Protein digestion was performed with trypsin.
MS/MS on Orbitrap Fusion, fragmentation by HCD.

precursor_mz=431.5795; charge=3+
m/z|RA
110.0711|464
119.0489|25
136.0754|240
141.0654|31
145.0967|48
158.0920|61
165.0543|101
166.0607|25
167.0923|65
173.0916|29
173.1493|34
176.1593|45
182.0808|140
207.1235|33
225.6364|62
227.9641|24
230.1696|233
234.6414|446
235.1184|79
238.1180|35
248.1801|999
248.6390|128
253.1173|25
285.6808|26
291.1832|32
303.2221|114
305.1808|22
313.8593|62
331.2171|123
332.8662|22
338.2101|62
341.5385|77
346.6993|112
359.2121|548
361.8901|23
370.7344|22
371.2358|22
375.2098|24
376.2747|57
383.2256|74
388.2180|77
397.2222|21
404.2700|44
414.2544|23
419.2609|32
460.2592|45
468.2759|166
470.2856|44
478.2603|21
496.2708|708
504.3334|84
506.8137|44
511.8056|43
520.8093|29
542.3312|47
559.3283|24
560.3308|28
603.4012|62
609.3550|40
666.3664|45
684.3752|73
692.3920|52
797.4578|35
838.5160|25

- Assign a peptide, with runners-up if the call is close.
    [+229.1629]-EHLRATHSI [90%]

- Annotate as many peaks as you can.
  * 110.0711 = immonium H
* 230.1696 = tag ion
* 248.6390 = b2 2+
* 305.1808 = b3 2+
* 331.2171 = a1
* 359.2121 = b1
* 468.2759 = a2
* 478.2603 = b2-H2O
* 496.2708 = b2
* 609.3550 = b3
* 666.3664 = y6-H2O
* 684.3752 = y6
* 797.4578 = y7

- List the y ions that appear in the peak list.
  y6 and y7.